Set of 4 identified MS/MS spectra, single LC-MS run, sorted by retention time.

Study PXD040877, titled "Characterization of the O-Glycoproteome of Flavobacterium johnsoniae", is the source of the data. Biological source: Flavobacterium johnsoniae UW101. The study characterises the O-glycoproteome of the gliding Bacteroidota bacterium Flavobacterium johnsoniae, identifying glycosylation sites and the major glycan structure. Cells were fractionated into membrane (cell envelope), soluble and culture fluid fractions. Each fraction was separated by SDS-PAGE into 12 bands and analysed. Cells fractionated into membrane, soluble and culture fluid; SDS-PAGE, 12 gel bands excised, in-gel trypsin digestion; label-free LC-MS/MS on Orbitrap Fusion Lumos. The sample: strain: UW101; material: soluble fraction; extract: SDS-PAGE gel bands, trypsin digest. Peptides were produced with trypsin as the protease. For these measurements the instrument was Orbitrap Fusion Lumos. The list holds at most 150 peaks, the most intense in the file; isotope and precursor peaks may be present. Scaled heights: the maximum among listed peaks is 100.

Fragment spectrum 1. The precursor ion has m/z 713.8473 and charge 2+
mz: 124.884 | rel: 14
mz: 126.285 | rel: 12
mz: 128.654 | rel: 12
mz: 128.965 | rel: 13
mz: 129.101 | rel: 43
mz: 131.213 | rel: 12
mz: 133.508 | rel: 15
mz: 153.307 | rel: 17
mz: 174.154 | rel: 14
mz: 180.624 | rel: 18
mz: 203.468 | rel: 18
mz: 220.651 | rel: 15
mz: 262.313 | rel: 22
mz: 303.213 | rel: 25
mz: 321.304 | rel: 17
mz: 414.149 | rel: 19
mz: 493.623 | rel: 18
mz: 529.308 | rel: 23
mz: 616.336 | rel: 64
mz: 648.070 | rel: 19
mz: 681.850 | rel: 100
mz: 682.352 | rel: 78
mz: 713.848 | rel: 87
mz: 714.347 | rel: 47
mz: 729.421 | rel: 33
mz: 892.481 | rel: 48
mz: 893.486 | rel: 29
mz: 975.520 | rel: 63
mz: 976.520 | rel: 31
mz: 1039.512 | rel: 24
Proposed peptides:
#1 SGDKM(ox)YISPEKR [0.99]
Peak identities: y2+ = 303.213 | y4+ = 529.308 | y5+ = 616.336 | prec-CH4SO++ = 681.850 | prec-CH4SO++ 13C = 682.352 | prec++ = 713.848 | prec++ 13C = 714.347 | y6+ = 729.421 | y7+ = 892.481 | y7+ 13C = 893.486 | y8-CH4SO+ = 975.520 | y8-CH4SO+ 13C = 976.520 | y8+ = 1039.512

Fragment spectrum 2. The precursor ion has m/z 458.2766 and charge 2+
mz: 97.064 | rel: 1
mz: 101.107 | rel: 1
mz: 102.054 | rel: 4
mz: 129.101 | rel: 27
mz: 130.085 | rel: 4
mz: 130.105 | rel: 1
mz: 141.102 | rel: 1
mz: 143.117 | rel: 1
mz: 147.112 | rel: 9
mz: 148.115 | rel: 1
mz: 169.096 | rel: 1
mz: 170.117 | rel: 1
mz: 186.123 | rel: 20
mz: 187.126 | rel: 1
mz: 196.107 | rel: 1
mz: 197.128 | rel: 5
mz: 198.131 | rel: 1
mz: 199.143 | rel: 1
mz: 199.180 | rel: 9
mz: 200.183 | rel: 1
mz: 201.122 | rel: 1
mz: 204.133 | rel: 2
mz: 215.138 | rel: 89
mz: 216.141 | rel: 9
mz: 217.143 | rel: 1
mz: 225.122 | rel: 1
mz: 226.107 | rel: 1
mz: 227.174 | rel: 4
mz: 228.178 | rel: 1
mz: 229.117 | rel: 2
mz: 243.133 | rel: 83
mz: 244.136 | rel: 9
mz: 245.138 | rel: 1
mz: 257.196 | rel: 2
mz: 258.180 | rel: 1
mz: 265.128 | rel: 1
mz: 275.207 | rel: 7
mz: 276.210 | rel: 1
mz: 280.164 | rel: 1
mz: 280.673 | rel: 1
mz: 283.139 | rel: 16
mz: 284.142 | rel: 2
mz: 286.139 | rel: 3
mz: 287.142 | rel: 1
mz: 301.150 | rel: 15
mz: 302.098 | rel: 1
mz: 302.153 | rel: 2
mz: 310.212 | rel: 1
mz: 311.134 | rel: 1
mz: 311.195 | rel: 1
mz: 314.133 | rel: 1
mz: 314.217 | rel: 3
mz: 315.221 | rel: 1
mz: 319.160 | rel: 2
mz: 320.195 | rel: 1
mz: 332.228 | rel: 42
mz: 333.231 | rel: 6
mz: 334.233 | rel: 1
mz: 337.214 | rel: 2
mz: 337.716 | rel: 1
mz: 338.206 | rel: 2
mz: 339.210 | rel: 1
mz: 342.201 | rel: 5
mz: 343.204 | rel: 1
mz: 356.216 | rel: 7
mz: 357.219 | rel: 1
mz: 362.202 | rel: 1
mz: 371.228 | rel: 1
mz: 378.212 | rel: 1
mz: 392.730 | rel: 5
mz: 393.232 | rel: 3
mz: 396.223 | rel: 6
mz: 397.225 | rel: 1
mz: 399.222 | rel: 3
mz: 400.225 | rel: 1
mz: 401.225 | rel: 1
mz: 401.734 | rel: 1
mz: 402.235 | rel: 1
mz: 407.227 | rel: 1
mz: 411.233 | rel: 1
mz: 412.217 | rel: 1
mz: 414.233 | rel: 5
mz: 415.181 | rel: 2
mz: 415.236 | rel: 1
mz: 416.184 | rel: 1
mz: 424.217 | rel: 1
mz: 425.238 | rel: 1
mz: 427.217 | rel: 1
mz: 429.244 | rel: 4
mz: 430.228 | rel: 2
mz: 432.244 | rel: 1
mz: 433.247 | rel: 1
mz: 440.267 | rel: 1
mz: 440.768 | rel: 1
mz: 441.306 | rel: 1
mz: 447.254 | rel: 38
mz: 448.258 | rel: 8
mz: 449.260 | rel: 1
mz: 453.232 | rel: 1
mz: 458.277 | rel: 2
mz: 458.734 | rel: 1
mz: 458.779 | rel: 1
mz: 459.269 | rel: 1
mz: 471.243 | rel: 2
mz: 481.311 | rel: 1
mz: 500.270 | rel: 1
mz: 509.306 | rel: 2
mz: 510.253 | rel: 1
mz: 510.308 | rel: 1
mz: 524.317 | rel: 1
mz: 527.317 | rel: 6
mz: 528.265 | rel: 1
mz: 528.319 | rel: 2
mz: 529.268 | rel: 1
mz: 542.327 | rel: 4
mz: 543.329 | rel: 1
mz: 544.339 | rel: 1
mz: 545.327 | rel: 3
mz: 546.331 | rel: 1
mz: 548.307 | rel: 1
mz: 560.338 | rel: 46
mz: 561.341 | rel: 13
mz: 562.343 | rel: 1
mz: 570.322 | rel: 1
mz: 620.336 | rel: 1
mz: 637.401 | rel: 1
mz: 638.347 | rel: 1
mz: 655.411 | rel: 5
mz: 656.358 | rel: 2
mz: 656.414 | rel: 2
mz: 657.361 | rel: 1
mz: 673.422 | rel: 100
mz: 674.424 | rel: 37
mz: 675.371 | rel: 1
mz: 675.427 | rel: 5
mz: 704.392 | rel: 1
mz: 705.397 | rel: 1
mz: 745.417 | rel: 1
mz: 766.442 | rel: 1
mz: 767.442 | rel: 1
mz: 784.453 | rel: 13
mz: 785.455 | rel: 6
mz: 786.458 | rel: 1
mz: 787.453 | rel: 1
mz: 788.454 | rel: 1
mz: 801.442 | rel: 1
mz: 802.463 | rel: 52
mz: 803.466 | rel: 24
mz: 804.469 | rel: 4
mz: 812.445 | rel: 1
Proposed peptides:
#1 IEIIDGKK [0.99]
Peak identities: imm. K = 101.107 | imm. E = 102.054 | y1-H2O+ = 129.101 | y1-NH3+ = 130.085 | y1-H2O+ 13C = 130.105 | y1+ = 147.112 | y1+ 13C = 148.115 | internal-GK = 186.123 | internal-GK 13C = 187.126 | internal-II-CO = 199.180 | internal-II-CO 13C = 200.183 | internal-ID-CO = 201.122 | a2+ = 215.138 | a2+ 13C = 216.141 | a2+ 13C2 = 217.143 | b2-H2O+ = 225.122 | internal-II = 227.174 | internal-II 13C = 228.178 | internal-ID = 229.117 | b2+ = 243.133 | b2+ 13C = 244.136 | b2+ 13C2 = 245.138 | y2-H2O+ = 257.196 | y2-NH3+ = 258.180 | y2+ = 275.207 | y2+ 13C = 276.210 | y5++ = 280.673 | internal-IDG = 286.139 | internal-IDG 13C = 287.142 | internal-DGK = 301.150 | internal-DGK 13C = 302.153 | y3-H2O+ = 314.217 | y3-H2O+ 13C = 315.221 | y3+ = 332.228 | y3+ 13C = 333.231 | y3+ 13C2 = 334.233 | y6++ = 337.214 | y6++ 13C = 337.716 | b3-H2O+ = 338.206 | b3-H2O+ 13C = 339.210 | internal-IID = 342.201 | internal-IID 13C = 343.204 | b3+ = 356.216 | b3+ 13C = 357.219 | y7-H2O++ = 392.730 | y7-H2O++ 13C = 393.232 | internal-IIDG = 399.222 | internal-IIDG 13C = 400.225 | y7++ = 401.734 | y7++ 13C = 402.235 | internal-IDGK = 414.233 | internal-IDGK 13C = 415.236 | y4-H2O+ = 429.244 | y4-NH3+ = 430.228 | y4+ = 447.254 | y4+ 13C = 448.258 | y4+ 13C2 = 449.260 | prec++ = 458.277 | prec++ 13C = 458.779 | internal-EIID = 471.243 | y5-H2O+ = 542.327 | y5-H2O+ 13C = 543.329 | y5+ = 560.338 | y5+ 13C = 561.341 | y5+ 13C2 = 562.343 | y6-H2O+ = 655.411 | y6-H2O+ 13C = 656.414 | y6+ = 673.422 | y6+ 13C = 674.424 | y6+ 13C2 = 675.427 | y7-H2O+ = 784.453 | y7-H2O+ 13C = 785.455 | y7-H2O+ 13C2 = 786.458 | y7+ = 802.463 | y7+ 13C = 803.466 | y7+ 13C2 = 804.469

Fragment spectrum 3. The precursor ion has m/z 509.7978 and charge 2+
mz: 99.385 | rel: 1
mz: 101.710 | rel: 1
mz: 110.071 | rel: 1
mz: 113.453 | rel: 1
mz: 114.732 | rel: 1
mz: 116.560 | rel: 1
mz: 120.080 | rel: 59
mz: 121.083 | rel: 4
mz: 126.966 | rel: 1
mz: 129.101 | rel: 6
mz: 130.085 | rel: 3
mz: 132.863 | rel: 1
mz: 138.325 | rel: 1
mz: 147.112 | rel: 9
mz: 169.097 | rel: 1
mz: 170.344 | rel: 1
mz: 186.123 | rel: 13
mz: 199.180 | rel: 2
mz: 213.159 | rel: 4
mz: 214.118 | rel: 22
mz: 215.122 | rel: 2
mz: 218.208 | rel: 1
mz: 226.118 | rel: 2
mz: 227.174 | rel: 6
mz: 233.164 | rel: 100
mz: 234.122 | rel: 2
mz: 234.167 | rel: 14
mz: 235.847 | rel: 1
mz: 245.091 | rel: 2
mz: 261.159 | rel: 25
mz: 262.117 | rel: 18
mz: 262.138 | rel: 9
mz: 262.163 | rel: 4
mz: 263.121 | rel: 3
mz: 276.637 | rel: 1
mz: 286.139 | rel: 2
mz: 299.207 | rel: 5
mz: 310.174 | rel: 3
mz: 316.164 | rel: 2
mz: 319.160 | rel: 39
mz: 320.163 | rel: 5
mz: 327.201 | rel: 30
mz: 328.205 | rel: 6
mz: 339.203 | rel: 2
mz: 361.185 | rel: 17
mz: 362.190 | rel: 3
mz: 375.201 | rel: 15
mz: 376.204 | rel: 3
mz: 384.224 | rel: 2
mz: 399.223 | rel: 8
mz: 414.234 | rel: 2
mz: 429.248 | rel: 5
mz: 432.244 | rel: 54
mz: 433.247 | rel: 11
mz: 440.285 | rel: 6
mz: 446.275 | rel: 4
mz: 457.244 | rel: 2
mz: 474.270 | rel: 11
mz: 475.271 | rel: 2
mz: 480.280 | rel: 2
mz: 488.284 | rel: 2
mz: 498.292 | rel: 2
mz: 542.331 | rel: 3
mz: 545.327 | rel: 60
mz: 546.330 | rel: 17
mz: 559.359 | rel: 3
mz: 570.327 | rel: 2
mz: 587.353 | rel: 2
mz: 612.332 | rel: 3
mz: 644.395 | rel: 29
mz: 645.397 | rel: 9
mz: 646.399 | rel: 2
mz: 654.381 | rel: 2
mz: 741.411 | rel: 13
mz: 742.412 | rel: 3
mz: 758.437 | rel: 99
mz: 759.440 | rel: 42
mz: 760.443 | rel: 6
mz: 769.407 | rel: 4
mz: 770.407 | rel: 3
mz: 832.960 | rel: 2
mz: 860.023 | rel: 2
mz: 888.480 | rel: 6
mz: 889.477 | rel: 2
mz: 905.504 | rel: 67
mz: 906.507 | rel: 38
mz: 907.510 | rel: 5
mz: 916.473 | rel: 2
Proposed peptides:
#1 IFNVLLGDK [0.99]
Peak identities: imm. F = 120.080 | imm. F 13C = 121.083 | y1-H2O+ = 129.101 | y1-NH3+ = 130.085 | y1+ = 147.112 | internal-NV-CO = 186.123 | internal-LL-CO = 199.180 | internal-VL = 213.159 | internal-NV = 214.118 | internal-NV 13C = 215.122 | internal-LL = 227.174 | a2+ = 233.164 | internal-FN-CO = 234.122 | a2+ 13C = 234.167 | b2+ = 261.159 | internal-FN = 262.117 | y2+ = 262.138 | b2+ 13C = 262.163 | internal-FN 13C = 263.121 | internal-LGD = 286.139 | y3+ = 319.160 | y3+ 13C = 320.163 | internal-NVL = 327.201 | internal-NVL 13C = 328.205 | internal-FNV = 361.185 | internal-FNV 13C = 362.190 | b3+ = 375.201 | b3+ 13C = 376.204 | internal-LLGD = 399.223 | y4-H2O+ = 414.234 | y4+ = 432.244 | y4+ 13C = 433.247 | internal-NVLL = 440.285 | a4+ = 446.275 | b4-NH3+ = 457.244 | b4+ = 474.270 | b4+ 13C = 475.271 | y5+ = 545.327 | y5+ 13C = 546.330 | a5+ = 559.359 | b5-NH3+ = 570.327 | b5+ = 587.353 | y6+ = 644.395 | y6+ 13C = 645.397 | y6+ 13C2 = 646.399 | y7-NH3+ = 741.411 | y7-NH3+ 13C = 742.412 | y7+ = 758.437 | y7+ 13C = 759.440 | y7+ 13C2 = 760.443 | y8-NH3+ = 888.480 | y8-NH3+ 13C = 889.477 | y8+ = 905.504 | y8+ 13C = 906.507 | y8+ 13C2 = 907.510

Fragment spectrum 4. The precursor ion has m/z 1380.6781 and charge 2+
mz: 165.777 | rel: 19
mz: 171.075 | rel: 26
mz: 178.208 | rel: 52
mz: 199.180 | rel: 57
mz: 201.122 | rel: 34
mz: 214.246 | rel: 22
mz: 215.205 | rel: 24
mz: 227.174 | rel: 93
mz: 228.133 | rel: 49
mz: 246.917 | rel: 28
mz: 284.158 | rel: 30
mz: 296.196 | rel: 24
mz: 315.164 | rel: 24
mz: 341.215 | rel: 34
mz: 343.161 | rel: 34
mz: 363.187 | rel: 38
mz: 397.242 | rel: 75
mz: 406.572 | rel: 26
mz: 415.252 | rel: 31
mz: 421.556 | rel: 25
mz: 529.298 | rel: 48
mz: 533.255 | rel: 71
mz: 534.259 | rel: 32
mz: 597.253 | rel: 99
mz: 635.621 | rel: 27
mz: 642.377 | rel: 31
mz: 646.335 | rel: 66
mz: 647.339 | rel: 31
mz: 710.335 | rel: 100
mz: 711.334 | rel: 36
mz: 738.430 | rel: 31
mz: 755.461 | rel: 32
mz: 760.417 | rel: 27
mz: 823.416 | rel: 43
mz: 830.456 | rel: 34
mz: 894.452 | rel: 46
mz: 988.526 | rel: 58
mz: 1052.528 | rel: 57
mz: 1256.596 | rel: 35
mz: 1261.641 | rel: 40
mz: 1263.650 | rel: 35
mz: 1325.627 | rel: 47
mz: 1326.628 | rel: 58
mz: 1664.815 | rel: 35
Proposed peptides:
#1 LITSLNLDYSDSIAAMSAAILSM(ox)SEK [0.90]
Peak identities: a2+ = 199.180 | internal-SL = 201.122 | b2+ = 227.174 | internal-LN = 228.133 | internal-SLN = 315.164 | internal-LNL = 341.215 | internal-NLD = 343.161 | y3+ = 363.187 | b4-H2O+ = 397.242 | b4+ = 415.252 | y5-CH4SO+ = 533.255 | y5-CH4SO+ 13C = 534.259 | y5+ = 597.253 | b6+ = 642.377 | y6-CH4SO+ = 646.335 | y6-CH4SO+ 13C = 647.339 | y6+ = 710.335 | y6+ 13C = 711.334 | b7-NH3+ = 738.430 | b7+ = 755.461 | y7+ = 823.416 | y8-CH4SO+ = 830.456 | y8+ = 894.452 | y10-CH4SO+ = 988.526 | y10+ = 1052.528 | y13-CH4SO+ = 1261.641 | y13+ = 1325.627 | y13+ 13C = 1326.628